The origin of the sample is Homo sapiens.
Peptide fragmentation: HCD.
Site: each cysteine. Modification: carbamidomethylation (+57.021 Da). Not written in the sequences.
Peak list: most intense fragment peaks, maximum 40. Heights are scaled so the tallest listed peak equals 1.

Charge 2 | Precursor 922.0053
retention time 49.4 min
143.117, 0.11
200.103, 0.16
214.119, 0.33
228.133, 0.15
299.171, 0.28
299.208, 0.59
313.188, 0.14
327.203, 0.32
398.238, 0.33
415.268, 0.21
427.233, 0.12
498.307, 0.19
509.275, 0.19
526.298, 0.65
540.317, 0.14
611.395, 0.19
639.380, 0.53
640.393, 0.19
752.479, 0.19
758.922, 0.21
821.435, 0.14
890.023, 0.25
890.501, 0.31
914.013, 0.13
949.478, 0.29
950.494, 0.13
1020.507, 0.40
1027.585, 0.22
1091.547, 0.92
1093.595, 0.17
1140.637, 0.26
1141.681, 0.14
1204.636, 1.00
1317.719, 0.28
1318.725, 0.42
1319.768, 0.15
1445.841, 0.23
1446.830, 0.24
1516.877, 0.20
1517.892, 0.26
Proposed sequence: VGGIAQIIAAQEEM[+15.9949]LRK
Estimated confidence: very strong, 99%
Modifications: oxidation on M14; Formula: C79H139N23O25S; Error: -3.9 ppm; Intensity explained: 69%; Order not shown by the fragments: V1-G3, Q11-K17
Assignments:
200.103,internal-AQ
214.119,b3
228.133,internal-GGI
299.171,internal-GGIA
299.208,a4
313.188,internal-IAQ
327.203,b4
398.238,b5
498.307,a6
509.275,b6-NH3
526.298,b6
639.380,b7
752.479,b8
758.922,y13++
949.478,y7
1020.507,y8
1091.547,y9
1140.637,y10-CH4SO
1204.636,y10
1317.719,y11
1318.725,y11 isotope